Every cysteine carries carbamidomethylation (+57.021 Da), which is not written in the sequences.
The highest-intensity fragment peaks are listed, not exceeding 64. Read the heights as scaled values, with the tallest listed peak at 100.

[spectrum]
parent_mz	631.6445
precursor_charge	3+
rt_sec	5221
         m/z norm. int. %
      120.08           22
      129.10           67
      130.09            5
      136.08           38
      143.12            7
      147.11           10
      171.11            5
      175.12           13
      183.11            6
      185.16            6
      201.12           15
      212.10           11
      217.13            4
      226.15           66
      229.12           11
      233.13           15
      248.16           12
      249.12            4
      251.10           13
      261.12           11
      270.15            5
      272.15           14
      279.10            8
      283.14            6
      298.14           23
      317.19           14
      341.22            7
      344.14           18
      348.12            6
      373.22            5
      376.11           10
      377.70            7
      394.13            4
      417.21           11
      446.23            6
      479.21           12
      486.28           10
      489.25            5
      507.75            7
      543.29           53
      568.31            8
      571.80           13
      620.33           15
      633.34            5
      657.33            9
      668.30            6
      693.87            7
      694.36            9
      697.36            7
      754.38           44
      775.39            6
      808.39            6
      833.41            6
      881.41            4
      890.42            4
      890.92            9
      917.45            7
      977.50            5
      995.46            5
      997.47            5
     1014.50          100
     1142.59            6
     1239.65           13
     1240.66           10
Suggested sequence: LS(fo)DYFPKPYPNPEAAR - toss-up; (fo)-LSDYFPKPYPNPEAAR - long shot
Interpreted peaks under the best match: 175.12 is y1 | 317.19 is y3 | 446.23 is y4 | 543.29 is y5 | 272.15 is y5++ | 657.33 is y6 | 754.38 is y7 | 377.70 is y7++ | 917.45 is y8 | 1014.50 is y9 | 507.75 is y9++ | 1142.59 is y10 | 571.80 is y10++ | 1239.65 is y11 | 620.33 is y11++ | 693.87 is y12++ | 775.39 is y13++ | 890.42 is y15++ | 229.12 is b2 | 344.14 is b3 | 997.47 is y9-NH3 | 881.41 is y15-H2O++ | 201.12 is a2 | 212.10 is int. PN | 226.15 is int. PK | 233.13 is int. PY-CO | 251.10 is int. DY-CO | 261.12 is int. PY | 279.10 is int. DY | 298.14 is int. PEA | 373.22 is int. FPK | 376.11 is int. S(fo)DY-H2O | 394.13 is int. S(fo)DY | 697.36 is int. PKPYPN | 120.08 is F immonium | 136.08 is Y immonium | 890.92 is y15++ M+1

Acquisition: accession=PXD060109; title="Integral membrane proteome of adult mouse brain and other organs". Sample origin: Mus musculus. Experimental condition: genotype: wild type; material: heart; extract: integral membrane fraction (carbonate-extracted); time: adult. The sample was digested using trypsin.